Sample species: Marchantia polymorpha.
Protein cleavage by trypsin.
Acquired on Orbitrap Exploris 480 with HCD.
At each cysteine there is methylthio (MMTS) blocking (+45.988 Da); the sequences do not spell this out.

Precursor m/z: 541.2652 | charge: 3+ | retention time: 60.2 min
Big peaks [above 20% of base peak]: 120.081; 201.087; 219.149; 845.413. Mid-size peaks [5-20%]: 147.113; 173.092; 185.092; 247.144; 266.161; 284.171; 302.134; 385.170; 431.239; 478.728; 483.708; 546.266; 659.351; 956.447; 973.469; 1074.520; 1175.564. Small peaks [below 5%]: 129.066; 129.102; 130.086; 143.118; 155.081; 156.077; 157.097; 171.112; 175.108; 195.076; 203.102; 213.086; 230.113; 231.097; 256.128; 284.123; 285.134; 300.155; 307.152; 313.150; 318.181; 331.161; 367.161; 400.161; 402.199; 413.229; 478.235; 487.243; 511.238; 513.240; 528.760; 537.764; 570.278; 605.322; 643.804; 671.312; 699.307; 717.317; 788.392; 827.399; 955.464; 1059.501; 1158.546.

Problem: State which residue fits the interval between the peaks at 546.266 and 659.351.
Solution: For a gap of 113.085, the match is leucine or isoleucine (L/I), with residue mass 113.084.

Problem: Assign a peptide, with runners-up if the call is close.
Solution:
#1 FVAETTQGEIDFHK (0.99)

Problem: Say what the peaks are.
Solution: 120.08 imm. F, 129.10 y1-H2O+, 130.09 y1-NH3+, 143.12 int VA-CO, 147.11 y1+, 171.11 int VA, 173.09 int AE-CO, 175.11 int TT-CO, 185.09 int TT-H2O, 201.09 int AE, 203.10 int TT, 213.09 int ET-H2O, 219.15 a2+, 230.11 int TQ, 231.10 int ET, 247.14 b2+, 266.16 y2-H2O+, 284.12 int AET-H2O, 284.17 y2+, 285.13 int FH, 300.16 int VAE, 302.13 int AET, 313.15 int TTQ-H2O, 318.18 b3+, 331.16 int TTQ, 400.16 int DFH, 413.23 y3-H2O+, 431.24 y3+, 478.24 y8-H2O++, 478.73 y8-NH3++, 487.24 y8++, 528.76 y9-H2O++, 537.76 y9++, 546.27 y4+, 643.80 y11-H2O++, 659.35 y5+, 788.39 y6+, 827.40 y7-H2O+, 845.41 y7+, 955.46 y8-H2O+, 956.45 y8-NH3+, 973.47 y8+, 1059.50 b10-NH3+, 1074.52 y9+, 1158.55 y10-NH3+, 1175.56 y10+

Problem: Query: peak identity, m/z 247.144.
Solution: mz=247.144; ion=b2+; description=the first 2 residues (FV), charge 1+

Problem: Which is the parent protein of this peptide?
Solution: Peroxiredoxin (AXG93_903s1190, A0A176VZA8), residues 49 to 62.

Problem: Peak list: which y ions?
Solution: y1, y2, y3, y4, y5, y6, y7, y8, y9 and y10.

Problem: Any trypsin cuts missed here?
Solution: No site was missed.